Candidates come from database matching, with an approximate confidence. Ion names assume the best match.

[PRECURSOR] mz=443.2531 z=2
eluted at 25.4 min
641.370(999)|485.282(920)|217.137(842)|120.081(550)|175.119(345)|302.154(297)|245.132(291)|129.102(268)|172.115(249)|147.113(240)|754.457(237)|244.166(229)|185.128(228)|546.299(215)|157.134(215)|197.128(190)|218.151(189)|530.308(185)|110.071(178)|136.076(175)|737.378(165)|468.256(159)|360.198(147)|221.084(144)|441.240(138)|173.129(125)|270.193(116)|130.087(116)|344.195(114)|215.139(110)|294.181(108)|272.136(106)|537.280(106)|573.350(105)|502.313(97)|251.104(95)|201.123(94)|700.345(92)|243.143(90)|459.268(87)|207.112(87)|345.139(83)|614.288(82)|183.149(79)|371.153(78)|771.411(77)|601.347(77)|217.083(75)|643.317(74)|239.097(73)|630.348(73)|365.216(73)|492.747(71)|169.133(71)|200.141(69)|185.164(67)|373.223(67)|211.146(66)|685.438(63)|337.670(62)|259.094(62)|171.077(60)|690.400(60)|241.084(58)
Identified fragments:
175.119	y1
485.282	y4
243.143	y4²⁺
641.370	y6
754.457	y7
245.132	b2
302.154	b3
272.136	y2-NH3
468.256	y4-NH3
217.137	a2
Top candidate: MLGVPVNR (confident, 99%)
Theoretical neutral mass: 884.4902 Da; Precursor mass error: +1.6 ppm; Bonds covered: 5 of 7; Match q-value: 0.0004; Source protein: Xanthine dehydrogenase/oxidase (XDH, P80457); Position in protein: 779-786; Organism: Bos taurus; Measured neutral mass: 884.492 Da

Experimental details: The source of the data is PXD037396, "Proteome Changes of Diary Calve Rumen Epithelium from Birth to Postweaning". Species sampled: Bos taurus. Conditions of this sample: strain: Holstein; material: rumen epithelium. Digest: trypsin. Measured on Q Exactive HF (HCD).